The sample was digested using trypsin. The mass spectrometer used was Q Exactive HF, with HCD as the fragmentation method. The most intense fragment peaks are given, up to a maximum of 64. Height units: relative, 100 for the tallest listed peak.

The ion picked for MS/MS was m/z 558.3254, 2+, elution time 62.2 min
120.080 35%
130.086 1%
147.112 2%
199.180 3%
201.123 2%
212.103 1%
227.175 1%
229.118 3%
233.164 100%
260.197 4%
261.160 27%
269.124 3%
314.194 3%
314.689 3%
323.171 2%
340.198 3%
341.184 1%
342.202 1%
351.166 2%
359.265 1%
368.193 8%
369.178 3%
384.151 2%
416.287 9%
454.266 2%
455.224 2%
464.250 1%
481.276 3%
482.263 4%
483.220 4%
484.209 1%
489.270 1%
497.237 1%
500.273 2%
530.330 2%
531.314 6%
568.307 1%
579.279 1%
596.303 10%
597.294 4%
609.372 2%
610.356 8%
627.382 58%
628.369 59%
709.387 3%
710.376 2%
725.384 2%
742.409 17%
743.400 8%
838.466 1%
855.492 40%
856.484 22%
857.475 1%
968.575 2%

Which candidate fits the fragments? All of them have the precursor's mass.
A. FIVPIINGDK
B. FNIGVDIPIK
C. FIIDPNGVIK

Answer: C, FIIDPNGVIK.

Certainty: 0.99
Ion assignments: imm. F 120.080, y1-NH3 130.086, y1 147.112, internal-II-CO 199.180, internal-ID-CO 201.123, internal-PN 212.103, internal-II 227.175, internal-ID 229.118, a2 233.164, y2 260.197, b2 261.160, internal-PNG 269.124, y6^2 314.194, internal-IID 342.202, y3 359.265, internal-PNGV 368.193, internal-DPNG 384.151, y4 416.287, internal-PNGVI 481.276, b4 489.270, y5 530.330, b5-H2O 568.307, y6-NH3 610.356, y6 627.382, y7-NH3 725.384, y7 742.409, y8-NH3 838.466, y8 855.492, y9 968.575